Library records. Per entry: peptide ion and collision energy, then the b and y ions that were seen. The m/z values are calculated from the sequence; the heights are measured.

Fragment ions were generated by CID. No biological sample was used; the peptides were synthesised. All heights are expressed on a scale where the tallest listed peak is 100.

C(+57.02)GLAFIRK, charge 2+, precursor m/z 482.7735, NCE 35
147.113	2	y1
218.059	24	b2
282.187	2	y4²⁺
303.214	22	y2
317.705	2	y5²⁺
331.143	84	b3
374.247	13	y6²⁺
402.181	20	b4
402.758	20	y7²⁺
409.721	14	b7²⁺
416.298	26	y3
549.249	6	b5
563.366	63	y4
634.404	100	y5
662.333	5	b6
747.488	20	y6
804.509	6	y7
818.434	15	b7

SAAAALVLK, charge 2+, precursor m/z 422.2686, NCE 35
147.113	2	y1
159.076	29	b2
230.114	14	b3
260.197	3	y2
272.197	1	y5²⁺
301.151	10	b4
307.715	1	y6²⁺
343.234	12	y7²⁺
359.265	3	y3
372.188	4	b5
378.753	2	y8²⁺
472.349	7	y4
485.272	3	b6
543.386	23	y5
584.340	3	b7
614.424	30	y6
685.461	100	y7
697.424	4	b8
756.498	1	y8

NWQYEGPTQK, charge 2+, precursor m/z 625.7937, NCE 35
275.171	3	y2
301.130	30	b2
330.172	1	y6²⁺
376.219	1	y3
429.188	33	b3
473.272	24	y4
475.733	4	y8²⁺
530.293	58	y5
568.772	20	y9²⁺
592.251	20	b4
659.336	36	y6
721.294	24	b5
778.315	13	b6
822.399	88	y7
875.368	2	b7
950.458	100	y8
976.416	3	b8
1104.474	7	b9
1136.537	1	y9

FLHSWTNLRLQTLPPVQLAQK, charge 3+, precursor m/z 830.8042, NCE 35
243.129	1	b4²⁺
261.160	1	b2
275.171	2	y2
294.179	2	y5²⁺
336.169	1	b5²⁺
346.208	3	y3
392.240	2	y7²⁺
398.219	14	b3
440.766	22	y8²⁺
459.293	4	y4
485.251	5	b4
497.308	2	y9²⁺
500.256	4	b8²⁺
578.307	7	b9²⁺
587.351	6	y5
611.861	5	y11²⁺
634.849	5	b10²⁺
668.403	7	y12²⁺
671.330	7	b5
686.420	5	y6
698.878	12	b11²⁺
746.454	13	y13²⁺
749.402	20	b12²⁺
772.378	13	b6
783.472	11	y7
805.944	59	b13²⁺
854.470	7	b14²⁺
860.017	11	y15²⁺
880.525	86	y8
886.421	8	b7
910.541	40	y16²⁺
952.531	6	b16²⁺
993.609	8	y9
999.505	9	b8
1003.581	41	y17²⁺
1016.560	6	b17²⁺
1047.097	100	y18²⁺
1073.102	6	b18²⁺
1094.657	8	y10
1108.621	9	b19²⁺
1115.626	37	y19²⁺
1155.606	11	b9
1172.650	5	b20²⁺
1222.715	2	y11
1268.690	1	b10
1335.799	4	y12
1396.748	1	b11
1497.796	1	b12
1604.985	1	y14
1610.880	8	b13

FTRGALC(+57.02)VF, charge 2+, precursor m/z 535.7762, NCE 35
166.086	7	y1
249.123	1	b2
265.155	21	y2
267.145	1	b5²⁺
323.687	1	b6²⁺
403.703	13	b7²⁺
405.224	3	b3
425.185	16	y3
453.237	100	b8²⁺
462.242	1	y8²⁺
462.246	1	b4
609.307	1	y5
646.367	25	b6
666.328	2	y6
806.398	54	b7
822.429	4	y7
905.466	32	b8
923.477	1	y8

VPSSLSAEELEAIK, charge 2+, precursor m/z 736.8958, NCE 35
260.197	2	y2
284.160	2	b3
331.234	6	y3
371.193	2	b4
416.227	1	y7²⁺
460.277	7	y4
484.277	9	b5
495.261	1	y9²⁺
551.803	1	y10²⁺
571.309	5	b6
573.361	7	y5
595.319	1	y11²⁺
638.835	1	y12²⁺
642.346	3	b7
687.362	100	y13²⁺
702.403	10	y6
771.388	3	b8
831.446	22	y7
900.431	5	b9
902.483	29	y8
989.515	83	y9
1013.515	4	b10
1102.599	16	y10
1142.558	6	b11
1189.631	16	y11
1213.595	7	b12
1276.663	30	y12
1326.679	8	b13
1373.716	3	y13

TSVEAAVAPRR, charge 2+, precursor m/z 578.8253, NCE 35
175.119	18	y1
189.087	2	b2
288.155	5	b3
299.693	3	y5²⁺
331.220	2	y2
335.211	7	y6²⁺
370.730	100	y7²⁺
417.198	7	b4
428.273	35	y3
435.251	13	y8²⁺
484.785	21	y9²⁺
488.235	5	b5
491.769	1	b10²⁺
499.310	39	y4
528.301	17	y10²⁺
559.272	13	b6
598.378	23	y5
658.341	8	b7
669.415	26	y6
729.378	4	b8
740.453	20	y7
826.430	1	b9
869.495	10	y8
968.564	2	y9
982.532	36	b10
1055.596	1	y10

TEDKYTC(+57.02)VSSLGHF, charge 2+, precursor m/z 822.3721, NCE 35
231.098	1	b2
303.145	10	y2
346.124	8	b3
360.167	18	y3
453.711	1	y8²⁺
473.251	8	y4
474.219	14	b4
499.218	1	b8²⁺
504.234	1	y9²⁺
560.283	20	y5
585.766	1	y10²⁺
586.250	1	b10²⁺
637.283	38	b5
642.792	1	b11²⁺
647.315	61	y6
649.814	38	y11²⁺
671.303	2	b12²⁺
707.327	100	y12²⁺
738.330	22	b6
739.833	55	b13²⁺
746.383	22	y7
771.848	1	y13²⁺
898.361	11	b7
906.414	40	y8
997.430	40	b8
1007.461	84	y9
1084.462	13	b9
1170.525	71	y10
1171.494	41	b10
1284.578	19	b11
1298.620	5	y11
1341.599	18	b12
1413.647	6	y12

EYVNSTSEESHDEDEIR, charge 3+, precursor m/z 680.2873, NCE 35
288.203	3	y2
293.113	3	b2
331.161	1	y5²⁺
392.182	2	b3
417.246	1	y3
457.204	4	y7²⁺
500.720	7	y8²⁺
506.225	1	b4
532.273	3	y4
565.241	8	y9²⁺
593.257	1	b5
629.763	8	y10²⁺
632.260	1	b11²⁺
673.279	27	y11²⁺
723.803	42	y12²⁺
767.319	61	y13²⁺
776.342	1	y6
781.336	1	b7
811.808	1	b14²⁺
824.340	100	y14²⁺
873.874	28	y15²⁺
876.329	2	b15²⁺
910.379	1	b8
932.871	1	b16²⁺
955.406	1	y16²⁺
1000.433	1	y8
1039.422	1	b9
1258.518	1	y10
1263.512	1	b11